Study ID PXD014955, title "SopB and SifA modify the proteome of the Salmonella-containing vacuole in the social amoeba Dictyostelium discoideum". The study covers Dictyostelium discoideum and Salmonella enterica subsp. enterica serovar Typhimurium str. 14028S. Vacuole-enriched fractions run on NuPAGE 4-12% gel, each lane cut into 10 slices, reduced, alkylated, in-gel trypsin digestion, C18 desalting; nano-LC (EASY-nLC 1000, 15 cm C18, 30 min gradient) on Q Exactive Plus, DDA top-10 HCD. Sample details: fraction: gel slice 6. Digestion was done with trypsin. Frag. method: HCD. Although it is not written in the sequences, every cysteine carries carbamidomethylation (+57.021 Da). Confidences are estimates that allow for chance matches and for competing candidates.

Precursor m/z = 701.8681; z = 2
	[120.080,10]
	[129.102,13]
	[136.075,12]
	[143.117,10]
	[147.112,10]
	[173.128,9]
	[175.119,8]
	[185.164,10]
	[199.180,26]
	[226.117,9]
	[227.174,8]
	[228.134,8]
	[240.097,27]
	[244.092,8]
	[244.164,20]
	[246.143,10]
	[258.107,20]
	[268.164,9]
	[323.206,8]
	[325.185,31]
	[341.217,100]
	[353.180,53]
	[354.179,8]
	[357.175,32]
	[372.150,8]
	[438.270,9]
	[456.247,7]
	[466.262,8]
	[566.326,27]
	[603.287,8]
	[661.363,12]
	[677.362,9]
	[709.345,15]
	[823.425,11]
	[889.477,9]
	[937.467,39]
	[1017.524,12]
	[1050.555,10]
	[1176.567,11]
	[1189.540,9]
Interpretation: [Gln->pyro-Glu]-QQIINEQPQPPK - 0.99
Mods: cyclisation to pyroglutamate on the N-terminus
Theoretical neutral mass: 1401.7252 Da
Share of listed intensity explained: 77%
From protein: Pyruvate dehydrogenase complex subunit homolog DDB_G0271564, mitochondrial (pdhX, Q86AD5)
Residues the ladder does not order: Q1-Q2, P8-Q9
Peak labels:
m/z 129.102: y1-H2O
m/z 147.112: y1
m/z 199.180: internal-II-CO
m/z 226.117: internal-QP
m/z 227.174: internal-II
m/z 228.134: internal-IN
m/z 240.097: b2
m/z 244.092: internal-NE
m/z 244.164: y2
m/z 258.107: internal-EQ
m/z 323.206: y3-H2O
m/z 325.185: a3
m/z 341.217: y3
m/z 353.180: b3
m/z 357.175: internal-INE
m/z 372.150: internal-NEQ
m/z 438.270: a4
m/z 466.262: b4
m/z 566.326: y5
m/z 677.362: y6-NH3
m/z 709.345: b6
m/z 823.425: y7
m/z 937.467: y8
m/z 1050.555: y9